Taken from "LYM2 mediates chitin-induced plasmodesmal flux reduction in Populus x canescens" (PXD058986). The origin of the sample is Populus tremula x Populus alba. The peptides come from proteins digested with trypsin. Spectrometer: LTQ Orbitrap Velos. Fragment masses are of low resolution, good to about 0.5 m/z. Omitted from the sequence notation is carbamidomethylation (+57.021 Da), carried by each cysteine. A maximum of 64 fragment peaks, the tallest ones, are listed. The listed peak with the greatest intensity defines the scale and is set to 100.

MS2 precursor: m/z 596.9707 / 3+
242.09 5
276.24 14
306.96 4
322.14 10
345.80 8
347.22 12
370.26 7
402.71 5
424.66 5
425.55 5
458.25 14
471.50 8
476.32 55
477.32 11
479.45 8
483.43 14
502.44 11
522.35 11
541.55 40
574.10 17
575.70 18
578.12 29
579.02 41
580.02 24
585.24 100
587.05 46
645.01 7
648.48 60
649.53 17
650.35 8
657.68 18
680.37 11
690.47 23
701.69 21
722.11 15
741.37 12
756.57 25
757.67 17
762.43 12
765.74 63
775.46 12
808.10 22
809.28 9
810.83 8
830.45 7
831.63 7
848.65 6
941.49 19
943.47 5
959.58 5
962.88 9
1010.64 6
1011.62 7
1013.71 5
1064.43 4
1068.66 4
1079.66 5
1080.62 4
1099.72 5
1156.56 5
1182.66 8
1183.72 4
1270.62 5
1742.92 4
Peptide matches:
1. LQQIEEAESATLEATR: 0.99
Modified residues: none | Theoretical neutral mass: 1787.8901 Da | Precursor error: +0.1 ppm | Share of listed intensity explained: 39% | Cleavages seen: 9 of 15 | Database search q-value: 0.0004 | Observed mass: 1787.890 Da | Order taken from the database: L1-Q3, A7-E8, S9-A10, T11-L12
Matched peaks: y2 at 276.24; y3 at 347.22; y4 at 476.32; y6 at 690.47; y6^2 at 345.80; y8 at 848.65; y8^2 at 424.66; b3 at 370.26; b4 at 483.43; b6 at 741.37; b8 at 941.49; b8^2 at 471.50; b10 at 1099.72; b12^2 at 657.68; b13^2 at 722.11; b15^2 at 808.10; y4-18 at 458.25; y9-18 at 959.58; y12-18^2 at 645.01; b10-18^2 at 541.55; b11-18 at 1182.66; b12-18^2 at 648.48; y4 13C at 477.32; b11-18 13C at 1183.72